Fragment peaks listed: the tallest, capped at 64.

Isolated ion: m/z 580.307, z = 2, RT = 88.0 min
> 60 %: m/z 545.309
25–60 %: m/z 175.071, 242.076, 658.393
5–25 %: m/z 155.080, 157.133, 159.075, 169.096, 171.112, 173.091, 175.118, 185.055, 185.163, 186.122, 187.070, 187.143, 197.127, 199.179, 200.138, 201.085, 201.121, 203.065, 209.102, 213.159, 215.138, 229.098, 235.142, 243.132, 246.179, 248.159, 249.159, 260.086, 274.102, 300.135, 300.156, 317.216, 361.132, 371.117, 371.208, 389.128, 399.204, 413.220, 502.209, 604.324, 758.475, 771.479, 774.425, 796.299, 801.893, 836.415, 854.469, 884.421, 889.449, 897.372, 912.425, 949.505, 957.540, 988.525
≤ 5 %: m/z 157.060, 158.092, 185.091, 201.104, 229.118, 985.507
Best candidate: DSGELIPMAVK
How sure: 99%
Not ruled out: none in contention
Modifications: none
Molecular formula: C50H86N12O17S
Calculated monoisotopic mass: 1158.5955 Da
Share of listed intensity explained: 60%
Bond coverage: 7 of 10
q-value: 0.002
Order not fixed by the main ion series: D1-S2, P7-M8, V10-K11
Fragment assignments: 159.075 is int. GE-CO, 171.112 is int. AV, 175.071 is a2, 185.055 is b2-H2O, 187.070 is int. GE, 201.104 is int. PM-CO, 203.065 is b2, 215.138 is int. EL-CO, 229.098 is int. PM, 242.076 is b3-H2O, 243.132 is int. EL, 246.179 is y2, 260.086 is b3, 274.102 is int. SGE, 300.135 is int. PMA, 300.156 is int. GEL, 317.216 is y3, 361.132 is a4, 371.117 is b4-H2O, 389.128 is b4, 399.204 is int. PMAV, 413.220 is int. IPMA, 502.209 is b5, 545.309 is y5, 658.393 is y6, 771.479 is y7, 957.540 is y9

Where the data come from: The protein sample was treated with trypsin for digestion. The data come from Q Exactive.